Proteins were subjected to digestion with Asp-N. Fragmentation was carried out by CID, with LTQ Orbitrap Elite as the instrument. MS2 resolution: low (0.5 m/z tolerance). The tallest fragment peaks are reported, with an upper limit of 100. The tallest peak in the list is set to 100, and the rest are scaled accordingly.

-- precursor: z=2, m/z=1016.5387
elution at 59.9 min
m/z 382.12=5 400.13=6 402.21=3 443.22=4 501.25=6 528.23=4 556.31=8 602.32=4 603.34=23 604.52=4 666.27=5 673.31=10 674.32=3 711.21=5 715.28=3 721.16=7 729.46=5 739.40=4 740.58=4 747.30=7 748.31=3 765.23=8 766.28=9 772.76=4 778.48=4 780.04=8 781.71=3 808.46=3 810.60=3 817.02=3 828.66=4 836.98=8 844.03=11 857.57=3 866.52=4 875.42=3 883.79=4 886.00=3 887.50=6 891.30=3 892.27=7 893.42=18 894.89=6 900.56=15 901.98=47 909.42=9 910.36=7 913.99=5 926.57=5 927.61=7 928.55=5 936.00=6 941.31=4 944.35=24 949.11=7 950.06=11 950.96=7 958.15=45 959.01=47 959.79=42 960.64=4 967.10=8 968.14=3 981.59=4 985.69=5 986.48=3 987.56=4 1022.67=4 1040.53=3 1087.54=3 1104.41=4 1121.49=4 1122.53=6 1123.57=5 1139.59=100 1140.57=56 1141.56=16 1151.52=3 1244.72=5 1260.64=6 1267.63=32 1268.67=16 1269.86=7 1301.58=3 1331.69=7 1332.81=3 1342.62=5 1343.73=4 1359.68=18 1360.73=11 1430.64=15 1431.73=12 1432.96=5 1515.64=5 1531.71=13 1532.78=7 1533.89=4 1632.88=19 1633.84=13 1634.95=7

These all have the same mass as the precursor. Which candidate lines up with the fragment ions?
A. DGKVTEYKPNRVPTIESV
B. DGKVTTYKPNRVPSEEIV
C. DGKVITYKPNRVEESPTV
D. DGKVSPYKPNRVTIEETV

DGKVTTYKPNRVPSEEIV, listed as B.

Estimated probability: 0.99
Matched peaks:
382.12	b4-H2O
400.13	b4
501.25	b5
602.32	b6
673.31	y6
674.32	y6 M+1
747.30	b7-H2O
766.28	y13 2+
875.42	b8-H2O
893.42	b8
950.06	y17-H2O 2+
958.15	b17 2+
959.01	y17 2+
1087.54	b10-NH3
1121.49	y10-H2O
1122.53	y10-NH3
1123.57	y10-NH3 M+1
1139.59	y10
1140.57	y10 M+1
1260.64	b11
1267.63	y11
1268.67	y11 M+1
1331.69	a12
1342.62	b12-NH3
1343.73	b12-NH3 M+1
1359.68	b12
1360.73	b12 M+1
1430.64	y12
1431.73	y12 M+1
1531.71	y13
1532.78	y13 M+1
1632.88	y14
1633.84	y14 M+1